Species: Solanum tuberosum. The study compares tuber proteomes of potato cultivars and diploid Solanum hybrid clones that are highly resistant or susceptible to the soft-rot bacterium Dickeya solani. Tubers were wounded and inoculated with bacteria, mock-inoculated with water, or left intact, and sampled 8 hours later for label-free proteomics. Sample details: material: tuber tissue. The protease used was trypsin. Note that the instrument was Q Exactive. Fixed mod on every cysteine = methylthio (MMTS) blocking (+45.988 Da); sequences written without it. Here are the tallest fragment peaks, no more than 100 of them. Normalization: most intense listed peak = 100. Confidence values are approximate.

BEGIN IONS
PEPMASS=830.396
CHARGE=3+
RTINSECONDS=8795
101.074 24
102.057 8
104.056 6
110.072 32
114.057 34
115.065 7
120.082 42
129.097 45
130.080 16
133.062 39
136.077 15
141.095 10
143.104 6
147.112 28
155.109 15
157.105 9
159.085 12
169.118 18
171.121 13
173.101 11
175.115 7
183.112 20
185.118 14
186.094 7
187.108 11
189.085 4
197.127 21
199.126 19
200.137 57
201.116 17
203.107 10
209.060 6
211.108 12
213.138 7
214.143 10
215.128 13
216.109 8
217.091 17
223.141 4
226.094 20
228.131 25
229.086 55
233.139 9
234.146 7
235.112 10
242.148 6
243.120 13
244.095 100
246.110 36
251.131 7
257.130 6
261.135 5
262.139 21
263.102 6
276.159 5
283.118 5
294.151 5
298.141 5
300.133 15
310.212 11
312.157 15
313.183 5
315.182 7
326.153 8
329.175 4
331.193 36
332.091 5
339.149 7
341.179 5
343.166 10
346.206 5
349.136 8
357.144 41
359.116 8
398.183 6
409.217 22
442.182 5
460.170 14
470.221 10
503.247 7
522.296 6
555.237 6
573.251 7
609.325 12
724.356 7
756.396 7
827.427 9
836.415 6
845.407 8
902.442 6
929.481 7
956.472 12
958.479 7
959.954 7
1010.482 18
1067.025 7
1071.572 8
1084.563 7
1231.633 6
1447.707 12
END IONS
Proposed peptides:
* [Acetyl]-ADQLTDDQISEFKEAFSLFDK (confident)
Mods: acetylation on the N-terminus
Chemical formula: C111H165N25O40
Matched intensity: 26%
Bonds covered: 16 of 20
Neutral mass: 2488.166 Da
What each peak is: [(229.086, "b2"), (120.082, "imm(F)"), (357.144, "b3"), (114.057, "b1"), (147.112, "y1"), (262.139, "y2"), (1010.482, "y17^2"), (460.170, "internal TDDQ"), (1447.707, "y12"), (956.472, "y8"), (609.325, "y5"), (470.221, "b4"), (827.427, "y7"), (724.356, "y12^2"), (1084.563, "y9"), (756.396, "y6"), (1067.025, "y18^2"), (959.954, "y16^2"), (1231.633, "y10"), (522.296, "y4"), (902.442, "y15^2"), (836.415, "y14-17^2")]